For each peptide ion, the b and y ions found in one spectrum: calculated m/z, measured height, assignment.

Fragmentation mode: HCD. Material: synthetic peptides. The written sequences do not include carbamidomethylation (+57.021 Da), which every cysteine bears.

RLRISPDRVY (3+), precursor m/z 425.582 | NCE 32
182.081 Th / 450 y(1)
213.650 Th / 370 b(3) 2+
270.192 Th / 170 b(2)
281.150 Th / 60 y(2)
313.708 Th / 170 b(5) 2+
325.169 Th / 509 y(5) 2+
368.685 Th / 60 y(6) 2+
419.748 Th / 999 b(7) 2+
437.251 Th / 470 y(3)
497.799 Th / 40 b(8) 2+
503.277 Th / 50 y(8) 2+
547.333 Th / 20 b(9) 2+
552.278 Th / 260 y(4)
559.819 Th / 290 y(9) 2+
649.330 Th / 999 y(5)
736.362 Th / 290 y(6)
838.489 Th / 20 b(7)
849.446 Th / 100 y(7)

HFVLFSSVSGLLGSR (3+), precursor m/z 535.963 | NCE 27
175.119 Th / 50 y(1)
262.151 Th / 40 y(2)
273.174 Th / 40 y(5) 2+
285.135 Th / 40 b(2)
319.172 Th / 569 y(3)
322.681 Th / 80 b(5) 2+
345.201 Th / 70 y(7) 2+
366.197 Th / 10 b(6) 2+
384.203 Th / 30 b(3)
394.735 Th / 30 y(8) 2+
409.713 Th / 20 b(7) 2+
432.257 Th / 440 y(4)
459.248 Th / 70 b(8) 2+
497.287 Th / 180 b(4)
502.764 Th / 160 b(9) 2+
531.274 Th / 30 b(10) 2+
545.341 Th / 120 y(5)
587.816 Th / 60 b(11) 2+
602.362 Th / 509 y(6)
644.355 Th / 170 b(5)
689.394 Th / 999 y(7)
731.388 Th / 80 b(6)
788.462 Th / 70 y(8)
818.420 Th / 260 b(7)
875.495 Th / 30 y(9)
917.488 Th / 50 b(8)
1061.542 Th / 120 b(10)
1174.625 Th / 70 b(11)

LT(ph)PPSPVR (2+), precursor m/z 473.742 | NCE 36
175.119 Th / 80 y(1)
278.166 Th / 100 y(5) 2+
295.105 Th / 20 b(2)
326.692 Th / 250 y(6) 2+
371.240 Th / 70 y(3)
458.272 Th / 100 y(4)
555.325 Th / 999 y(5)
652.378 Th / 290 y(6)

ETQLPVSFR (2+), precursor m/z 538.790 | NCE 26
175.119 Th / 10 y(1)
231.098 Th / 30 b(2)
303.174 Th / 90 y(5) 2+
322.187 Th / 10 y(2)
359.156 Th / 140 b(3)
359.716 Th / 10 y(6) 2+
409.219 Th / 80 y(3)
423.745 Th / 20 y(7) 2+
472.240 Th / 50 b(4)
474.269 Th / 10 y(8) 2+
508.288 Th / 30 y(4)
605.341 Th / 999 y(5)
718.425 Th / 120 y(6)
846.483 Th / 60 y(7)

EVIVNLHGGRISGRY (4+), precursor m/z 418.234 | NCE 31
182.081 Th / 70 y(1)
229.118 Th / 30 b(2)
251.145 Th / 20 y(6) 3+
334.846 Th / 190 y(9) 3+
338.182 Th / 10 y(2)
372.540 Th / 110 y(10) 3+
404.725 Th / 30 y(7) 2+
410.555 Th / 320 y(11) 3+
433.236 Th / 410 y(8) 2+
443.578 Th / 549 y(12) 3+
481.272 Th / 100 y(13) 3+
482.236 Th / 10 y(4)
501.765 Th / 639 y(9) 2+
558.307 Th / 390 y(10) 2+
595.320 Th / 20 y(5)
615.329 Th / 999 y(11) 2+
664.863 Th / 300 y(12) 2+
721.405 Th / 40 y(13) 2+

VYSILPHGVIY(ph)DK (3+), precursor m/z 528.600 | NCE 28
147.113 Th / 80 y(1)
262.140 Th / 40 y(2)
263.139 Th / 240 b(2)
350.171 Th / 20 b(3)
456.205 Th / 360 y(7) 2+
504.731 Th / 999 y(8) 2+
505.169 Th / 70 y(3)
561.273 Th / 380 y(9) 2+
617.815 Th / 110 y(10) 2+
661.331 Th / 959 y(11) 2+
661.831 Th / 480 b(11) 2+
717.322 Th / 50 y(5)
742.863 Th / 350 y(12) 2+
774.343 Th / 340 y(6)
911.402 Th / 130 y(7)
1008.455 Th / 859 y(8)
1121.539 Th / 80 y(9)

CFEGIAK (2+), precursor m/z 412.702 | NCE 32
147.113 Th / 999 y(1)
218.150 Th / 689 y(2)
308.106 Th / 150 b(2)
331.234 Th / 50 y(3)
388.255 Th / 450 y(4)
437.149 Th / 90 b(3)
494.170 Th / 40 b(4)
517.298 Th / 609 y(5)
664.366 Th / 340 y(6)

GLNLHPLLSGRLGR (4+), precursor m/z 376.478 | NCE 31
171.113 Th / 40 b(2)
175.119 Th / 20 y(1)
323.193 Th / 20 y(6) 2+
323.538 Th / 30 y(9) 3+
345.224 Th / 20 y(3)
369.224 Th / 90 y(10) 3+
379.735 Th / 60 y(7) 2+
436.277 Th / 80 y(8) 2+
444.933 Th / 20 y(12) 3+
484.804 Th / 999 y(9) 2+
553.333 Th / 120 y(10) 2+
645.379 Th / 20 y(6)
758.463 Th / 30 y(7)
871.547 Th / 10 y(8)

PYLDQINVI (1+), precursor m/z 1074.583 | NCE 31
261.123 Th / 719 b(2)
374.207 Th / 440 b(3)
489.234 Th / 869 b(4)
617.293 Th / 999 b(5)
730.377 Th / 569 b(6)
844.420 Th / 410 b(7)
943.488 Th / 410 b(8)

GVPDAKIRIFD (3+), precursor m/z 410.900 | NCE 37
134.045 Th / 390 y(1)
157.097 Th / 420 b(2)
281.113 Th / 160 y(2)
341.200 Th / 340 b(7) 2+
396.242 Th / 100 y(6) 2+
431.761 Th / 170 y(7) 2+
489.274 Th / 170 y(8) 2+
537.801 Th / 100 y(9) 2+
550.298 Th / 420 y(4)
663.382 Th / 949 y(5)
681.393 Th / 70 b(7)
791.477 Th / 360 y(6)
862.515 Th / 979 y(7)
977.541 Th / 999 y(8)

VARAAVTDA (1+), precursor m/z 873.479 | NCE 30
171.113 Th / 20 b(2)
306.130 Th / 30 y(3)
327.214 Th / 140 b(3)
398.251 Th / 30 b(4)
568.357 Th / 50 b(6)
669.404 Th / 50 b(7)
703.373 Th / 30 y(7)
784.431 Th / 999 b(8)

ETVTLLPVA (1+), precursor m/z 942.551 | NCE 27
189.123 Th / 31 y(2)
231.098 Th / 47 b(2)
286.176 Th / 999 y(3)
330.166 Th / 94 b(3)
399.260 Th / 468 y(4)
431.214 Th / 234 b(4)
544.298 Th / 734 b(5)
657.382 Th / 468 b(6)
754.435 Th / 31 b(7)